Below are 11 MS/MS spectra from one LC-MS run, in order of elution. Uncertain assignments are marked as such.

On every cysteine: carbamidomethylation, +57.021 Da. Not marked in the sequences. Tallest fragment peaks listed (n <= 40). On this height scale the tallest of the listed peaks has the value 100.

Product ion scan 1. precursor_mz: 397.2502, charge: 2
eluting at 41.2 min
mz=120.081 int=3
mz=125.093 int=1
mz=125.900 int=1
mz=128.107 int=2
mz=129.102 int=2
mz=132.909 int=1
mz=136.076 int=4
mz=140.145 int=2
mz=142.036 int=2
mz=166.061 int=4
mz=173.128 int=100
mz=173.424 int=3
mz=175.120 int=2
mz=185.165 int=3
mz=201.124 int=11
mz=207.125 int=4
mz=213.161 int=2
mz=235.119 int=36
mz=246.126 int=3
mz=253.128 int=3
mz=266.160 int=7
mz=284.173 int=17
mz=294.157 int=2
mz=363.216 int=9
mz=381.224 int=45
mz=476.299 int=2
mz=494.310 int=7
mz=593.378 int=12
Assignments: {"y2+ +HK": 284.173, "y3+ +P": 381.224, "y4+ +L": 494.310, "y5+ +V": 593.378, "b2+ +SI": 201.124, "y1-H2O+": 129.102, "y2-H2O+": 266.160, "y3-H2O+": 363.216, "y4-H2O+": 476.299, "a2+": 173.128, "int IV-CO": 185.165, "int PH-CO": 207.125, "int IV": 213.161, "int PH": 235.119}
Suggested sequence: SIVLPHK, confident, 98%
Intensity explained: 88% | Bonds covered: 4 of 6

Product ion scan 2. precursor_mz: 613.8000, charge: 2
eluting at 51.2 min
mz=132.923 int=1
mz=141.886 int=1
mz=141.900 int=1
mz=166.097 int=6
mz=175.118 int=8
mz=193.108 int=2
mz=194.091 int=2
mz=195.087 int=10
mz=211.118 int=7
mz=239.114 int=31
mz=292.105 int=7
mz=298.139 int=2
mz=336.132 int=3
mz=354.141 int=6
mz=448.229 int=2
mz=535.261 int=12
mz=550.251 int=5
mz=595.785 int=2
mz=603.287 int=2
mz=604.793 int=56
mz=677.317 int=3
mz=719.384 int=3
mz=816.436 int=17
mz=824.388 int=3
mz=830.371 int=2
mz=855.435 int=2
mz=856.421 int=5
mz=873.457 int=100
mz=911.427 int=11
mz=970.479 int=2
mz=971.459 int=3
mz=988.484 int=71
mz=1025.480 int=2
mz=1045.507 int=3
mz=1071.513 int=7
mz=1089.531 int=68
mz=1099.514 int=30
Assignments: {"y1+ +R": 175.118, "y3+ +SW": 448.229, "y4+ +S": 535.261, "y6+ +LA": 719.384, "y7+ +P": 816.436, "y8+ +G": 873.457, "y9+ +D": 988.484, "y10+ +T": 1089.531, "b2+ +HT": 239.114, "b3+ +D": 354.141, "y9-H2O+": 970.479, "y9-NH3+": 971.459, "y10-H2O+": 1071.513, "b3-H2O+": 336.132, "b6-H2O+": 603.287, "a2+": 211.118, "p-H2O++": 604.793}
Suggested sequence: HTDGPLASSWR, confident, 99%
Intensity explained: 79% | Bonds covered: 8 of 10

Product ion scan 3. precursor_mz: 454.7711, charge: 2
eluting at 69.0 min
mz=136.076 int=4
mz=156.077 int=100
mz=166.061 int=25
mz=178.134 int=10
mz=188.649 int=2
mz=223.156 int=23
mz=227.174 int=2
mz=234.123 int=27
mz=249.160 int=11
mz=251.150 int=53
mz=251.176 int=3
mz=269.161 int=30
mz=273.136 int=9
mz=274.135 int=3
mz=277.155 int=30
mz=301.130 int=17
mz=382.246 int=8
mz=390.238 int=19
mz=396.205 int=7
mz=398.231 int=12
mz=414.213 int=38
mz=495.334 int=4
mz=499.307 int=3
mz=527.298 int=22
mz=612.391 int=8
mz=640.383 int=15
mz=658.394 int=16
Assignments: {"y1+ +H": 156.077, "y2+ +L": 269.161, "y3+ +L": 382.246, "y4+ +L": 495.334, "y5+ +Y": 658.394, "y6++ +H": 398.231, "b2+ +LH": 251.150, "b3+ +Y": 414.213, "b4+ +L": 527.298, "b5+ +L": 640.383, "b3-H2O+": 396.205, "a2+": 223.156, "a4+": 499.307, "a5+": 612.391, "int LL": 227.174, "int YL-CO": 249.160, "int HY-CO": 273.136, "int YL": 277.155, "int HY": 301.130, "int YLL": 390.238, "immonium Y": 136.076}
Suggested sequence: LHYLLLH, confident, 99%
Intensity explained: 86% | Bonds covered: 6 of 6

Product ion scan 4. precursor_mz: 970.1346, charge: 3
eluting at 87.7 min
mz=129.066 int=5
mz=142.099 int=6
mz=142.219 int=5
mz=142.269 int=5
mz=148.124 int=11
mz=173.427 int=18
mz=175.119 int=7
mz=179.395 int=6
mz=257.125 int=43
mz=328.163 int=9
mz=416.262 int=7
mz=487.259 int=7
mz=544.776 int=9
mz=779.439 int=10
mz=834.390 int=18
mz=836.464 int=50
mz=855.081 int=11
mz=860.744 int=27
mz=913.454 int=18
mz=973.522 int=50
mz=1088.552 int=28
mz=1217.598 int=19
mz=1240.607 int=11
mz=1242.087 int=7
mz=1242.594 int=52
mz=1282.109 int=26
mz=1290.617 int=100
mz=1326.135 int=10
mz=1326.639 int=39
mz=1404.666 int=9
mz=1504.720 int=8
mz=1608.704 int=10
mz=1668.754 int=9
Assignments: {"y1+ +R": 175.119, "y3+ +IQ": 416.262, "y6+ +YSL": 779.439, "y7+ +G": 836.464, "y8+ +H": 973.522, "y9+ +D": 1088.552, "y9++": 544.776, "y10+ +E": 1217.598, "y13++ +YTW": 834.390, "y20++": 1242.087, "y21++ +P": 1290.617, "y22++ +A": 1326.135, "b2+ +GA": 129.066, "b3+ +Q": 257.125, "b4+ +A": 328.163, "b12+": 1240.607, "b14+ +YT": 1504.720, "y21-NH3++": 1282.109, "y20++ isotope": 1242.594, "y22++ isotope": 1326.639}
Suggested sequence: GAQAPPTFRAQDYTWEDHGYSLIQR as its M+1 isotope, confident, 99%
Intensity explained: 78% | Bonds covered: 13 of 24

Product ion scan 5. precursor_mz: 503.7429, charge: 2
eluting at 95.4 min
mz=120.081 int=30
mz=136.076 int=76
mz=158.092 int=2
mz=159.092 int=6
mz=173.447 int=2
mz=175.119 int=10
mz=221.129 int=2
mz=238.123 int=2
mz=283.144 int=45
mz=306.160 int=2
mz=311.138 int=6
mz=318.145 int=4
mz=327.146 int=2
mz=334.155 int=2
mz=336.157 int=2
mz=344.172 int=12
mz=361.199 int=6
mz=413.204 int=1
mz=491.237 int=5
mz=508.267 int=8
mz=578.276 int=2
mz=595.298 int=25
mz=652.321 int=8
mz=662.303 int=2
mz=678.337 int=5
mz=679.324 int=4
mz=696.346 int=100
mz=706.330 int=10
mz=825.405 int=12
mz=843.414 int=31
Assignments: {"y1+ +R": 175.119, "y2+ +W": 361.199, "y3+ +F": 508.267, "y4+ +S": 595.298, "y5+ +T": 696.346, "y6+ +F": 843.414, "b2+ +YF": 311.138, "y1-NH3+": 158.092, "y2-NH3+": 344.172, "y3-NH3+": 491.237, "y4-NH3+": 578.276, "y5-H2O+": 678.337, "y5-NH3+": 679.324, "y6-H2O+": 825.405, "y6-H2O++": 413.204, "a2+": 283.144, "int FW-CO": 306.160, "int FTS-H2O": 318.145, "int FW": 334.155, "int FTS": 336.157, "immonium F": 120.081, "immonium Y": 136.076, "immonium W": 159.092}
Suggested sequence: YFTSFWR, confident, 99%
Intensity explained: 93% | Bonds covered: 6 of 6

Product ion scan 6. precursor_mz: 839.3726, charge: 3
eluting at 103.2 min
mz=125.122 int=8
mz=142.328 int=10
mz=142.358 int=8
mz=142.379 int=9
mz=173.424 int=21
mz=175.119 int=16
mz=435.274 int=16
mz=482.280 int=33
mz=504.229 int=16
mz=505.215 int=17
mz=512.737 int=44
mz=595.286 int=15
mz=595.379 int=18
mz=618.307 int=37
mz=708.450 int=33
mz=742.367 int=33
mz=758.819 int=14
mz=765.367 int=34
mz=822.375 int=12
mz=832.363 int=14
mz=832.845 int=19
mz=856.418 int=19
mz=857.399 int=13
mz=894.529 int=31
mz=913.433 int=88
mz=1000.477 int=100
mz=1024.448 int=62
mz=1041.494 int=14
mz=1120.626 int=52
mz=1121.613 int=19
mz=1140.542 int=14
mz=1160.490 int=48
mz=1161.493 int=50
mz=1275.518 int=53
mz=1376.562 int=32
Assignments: {"y1+ +R": 175.119, "y3+ +LF": 435.274, "y5+ +FC": 742.367, "y6+ +N": 856.418, "y7+ +G": 913.433, "y8+ +S": 1000.477, "y9+ +C": 1160.490, "y10+ +D": 1275.518, "y11+ +T": 1376.562, "b9+": 1041.494, "b10+ +V": 1140.542, "b13++ +TDC": 758.819, "b4-H2O+": 504.229, "b4-NH3+": 505.215, "b5-NH3+": 618.307, "b6-NH3+": 765.367, "b7-NH3+": 822.375, "b9-NH3+": 1024.448, "b9-NH3++": 512.737, "y9+ isotope": 1161.493}
Suggested sequence: QQQHLFGSN[Deamidated]VTDCSGNFCLFR, leaning, 65%; or Q[Deamidated]QQHLFGSNVTDCSGNFCLFR, doubtful, 15%; or QQQ[Deamidated]HLFGSNVTDCSGNFCLFR, doubtful, 10%; or QQ[Deamidated]QHLFGSNVTDCSGNFCLFR, doubtful, 5%

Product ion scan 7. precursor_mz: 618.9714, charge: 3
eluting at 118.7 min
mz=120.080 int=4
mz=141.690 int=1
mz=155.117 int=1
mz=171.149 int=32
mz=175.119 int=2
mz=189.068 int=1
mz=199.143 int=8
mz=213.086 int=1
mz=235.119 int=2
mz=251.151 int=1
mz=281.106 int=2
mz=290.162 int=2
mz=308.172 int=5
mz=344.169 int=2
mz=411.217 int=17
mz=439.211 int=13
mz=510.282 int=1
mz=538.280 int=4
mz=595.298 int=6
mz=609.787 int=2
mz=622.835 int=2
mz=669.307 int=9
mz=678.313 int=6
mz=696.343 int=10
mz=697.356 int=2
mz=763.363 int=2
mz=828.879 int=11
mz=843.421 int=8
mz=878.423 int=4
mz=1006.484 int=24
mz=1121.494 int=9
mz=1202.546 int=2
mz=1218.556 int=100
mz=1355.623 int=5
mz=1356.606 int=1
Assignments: {"y1+ +R": 175.119, "y4+ +SFW": 595.298, "y5+ +T": 696.343, "y6+ +F": 843.421, "y7+ +Y": 1006.484, "y8+ +D": 1121.494, "y9+ +P": 1218.556, "y9++": 609.787, "y10+ +H": 1355.623, "y10++": 678.313, "y12++ +GL": 763.363, "y13++ +M": 828.879, "y14++ +V": 878.423, "b2+ +VV": 199.143, "y2-NH3+": 344.169, "y10-H2O++": 669.307, "a2+": 171.149, "int MG": 189.068, "int PD": 213.086, "int HP": 235.119, "int LH": 251.151, "int GLH": 308.172, "int MGLH": 439.211, "immonium F": 120.080}
Suggested sequence: VVMGLHPDYFTSFWR, confident, 99%
Intensity explained: 88% | Bonds covered: 11 of 14

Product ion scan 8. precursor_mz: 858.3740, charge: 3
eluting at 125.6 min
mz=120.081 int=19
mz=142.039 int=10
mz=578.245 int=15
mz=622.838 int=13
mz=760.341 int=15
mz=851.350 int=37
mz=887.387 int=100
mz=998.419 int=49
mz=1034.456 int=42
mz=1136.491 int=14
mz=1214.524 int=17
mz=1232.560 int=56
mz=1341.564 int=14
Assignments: {"y7+": 887.387, "y8+ +F": 1034.456, "y10+ +PT": 1232.560, "b5+": 578.245, "b7+ +LC": 851.350, "b8+ +F": 998.419, "b11+ +VED": 1341.564, "immonium F": 120.081}
Suggested sequence: PHPDMLCFVEDPTFGYEDFTR, fairly confident, 90%
Intensity explained: 83% | Bonds covered: 6 of 20

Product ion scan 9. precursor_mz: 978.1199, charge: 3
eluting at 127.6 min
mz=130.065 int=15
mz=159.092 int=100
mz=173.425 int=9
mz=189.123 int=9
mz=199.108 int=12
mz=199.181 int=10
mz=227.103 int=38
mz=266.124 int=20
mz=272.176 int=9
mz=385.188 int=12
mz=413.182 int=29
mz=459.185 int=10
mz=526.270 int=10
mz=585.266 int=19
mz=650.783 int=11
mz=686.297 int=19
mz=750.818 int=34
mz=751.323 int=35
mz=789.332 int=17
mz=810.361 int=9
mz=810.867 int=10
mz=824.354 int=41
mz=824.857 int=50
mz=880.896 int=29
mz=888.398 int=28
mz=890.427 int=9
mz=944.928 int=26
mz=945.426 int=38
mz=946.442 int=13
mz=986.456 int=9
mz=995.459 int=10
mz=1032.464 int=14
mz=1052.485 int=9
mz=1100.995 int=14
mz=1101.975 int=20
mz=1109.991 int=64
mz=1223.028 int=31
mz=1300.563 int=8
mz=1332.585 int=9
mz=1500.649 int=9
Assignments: {"y2+ +LG": 189.123, "b2+ +HQ": 266.124, "b6+": 789.332, "b7+ +V": 888.398, "b8+ +G": 945.426, "b9+ +S": 1032.464, "b10++ +H": 585.266, "b11+ +M": 1300.563, "b11++": 650.783, "b12++ +A": 686.297, "b13+ +E": 1500.649, "b13++": 750.818, "b14++ +F": 824.354, "b15++ +L": 880.896, "b16++ +Q": 944.928, "b17++ +T": 995.459, "b19++ +GG": 1052.485, "b20++ +D": 1109.991, "b22++ +PE": 1223.028, "b17-H2O++": 986.456, "b20-H2O++": 1100.995, "int PE-CO": 199.108, "int PE": 227.103, "int PEW": 413.182, "int PEWL": 526.270, "immonium W": 159.092, "b13++ isotope": 751.323, "b14++ isotope": 824.857}
Suggested sequence: HQCSYLVGSHMAEFLQTGGDPEWLLG, confident, 99%
Intensity explained: 84% | Bonds covered: 17 of 25

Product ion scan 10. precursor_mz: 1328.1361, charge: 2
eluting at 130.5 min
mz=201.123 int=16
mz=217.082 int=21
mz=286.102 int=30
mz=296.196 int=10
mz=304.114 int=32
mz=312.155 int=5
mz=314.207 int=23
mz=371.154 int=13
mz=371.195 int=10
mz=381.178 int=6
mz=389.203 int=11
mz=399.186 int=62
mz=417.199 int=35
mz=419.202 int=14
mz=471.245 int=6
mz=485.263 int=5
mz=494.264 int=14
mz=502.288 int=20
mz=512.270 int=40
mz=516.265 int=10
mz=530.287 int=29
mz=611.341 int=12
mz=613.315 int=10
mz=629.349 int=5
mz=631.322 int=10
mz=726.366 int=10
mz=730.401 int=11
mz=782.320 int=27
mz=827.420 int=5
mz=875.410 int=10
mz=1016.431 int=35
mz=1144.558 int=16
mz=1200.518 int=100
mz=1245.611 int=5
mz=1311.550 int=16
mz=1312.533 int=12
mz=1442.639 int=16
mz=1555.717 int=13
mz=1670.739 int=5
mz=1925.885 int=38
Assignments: {"y6+": 782.320, "y8+ +PH": 1016.431, "y10+ +PS": 1200.518, "y12+ +LE": 1442.639, "y13+ +I": 1555.717, "y14+ +D": 1670.739, "y17+ +PSA": 1925.885, "b2+ +SE": 217.082, "b3+ +S": 304.114, "b4+ +L": 417.199, "b5+ +L": 530.287, "b6+ +V": 629.349, "b7+ +T": 730.401, "b23++": 1245.611, "y11-H2O+": 1311.550, "b3-H2O+": 286.102, "b4-H2O+": 399.186, "b5-H2O+": 512.270, "b6-H2O+": 611.341, "a4+": 389.203, "a5+": 502.288, "int SL": 201.123, "int SLL-H2O": 296.196, "int SLL": 314.207, "int PSAD": 371.154, "int PSPH": 419.202, "int DILE": 471.245}
Suggested sequence: SESLLVTPSADILEPSPHPDMLCF, confident, 99%
Intensity explained: 84% | Bonds covered: 13 of 23

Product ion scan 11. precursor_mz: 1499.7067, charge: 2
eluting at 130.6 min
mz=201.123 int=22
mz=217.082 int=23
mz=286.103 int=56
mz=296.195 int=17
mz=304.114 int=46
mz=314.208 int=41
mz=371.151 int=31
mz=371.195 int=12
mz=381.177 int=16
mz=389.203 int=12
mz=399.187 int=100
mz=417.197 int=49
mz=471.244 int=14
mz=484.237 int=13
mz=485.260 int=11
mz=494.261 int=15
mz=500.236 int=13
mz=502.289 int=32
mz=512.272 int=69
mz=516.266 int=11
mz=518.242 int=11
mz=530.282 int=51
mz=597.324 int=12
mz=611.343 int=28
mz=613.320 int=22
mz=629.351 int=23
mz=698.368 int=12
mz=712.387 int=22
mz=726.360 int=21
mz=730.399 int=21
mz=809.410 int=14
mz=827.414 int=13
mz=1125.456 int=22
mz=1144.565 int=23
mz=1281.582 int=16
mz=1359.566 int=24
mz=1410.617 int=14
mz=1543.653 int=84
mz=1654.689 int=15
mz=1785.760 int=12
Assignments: {"y9+": 1125.456, "y11+ +PH": 1359.566, "y13+ +PS": 1543.653, "b2+ +SE": 217.082, "b3+ +S": 304.114, "b4+ +L": 417.197, "b5+ +L": 530.282, "b6+ +V": 629.351, "b7+ +T": 730.399, "y14-H2O+": 1654.689, "b3-H2O+": 286.103, "b4-H2O+": 399.187, "b5-H2O+": 512.272, "b6-H2O+": 611.343, "b7-H2O+": 712.387, "a4+": 389.203, "a5+": 502.289, "int SL": 201.123, "int SLL-H2O": 296.195, "int SLL": 314.208, "int DILE": 471.244, "int PSADI": 484.237, "int PSADIL": 597.324}
Suggested sequence: SESLLVTPSADILEPSPHPDMLCFVED, fairly confident, 90%
Intensity explained: 75% | Bonds covered: 9 of 26

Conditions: Source organism: Homo sapiens. The protease used was trypsin. The instrument was Orbitrap Fusion, and the fragmentation method was HCD.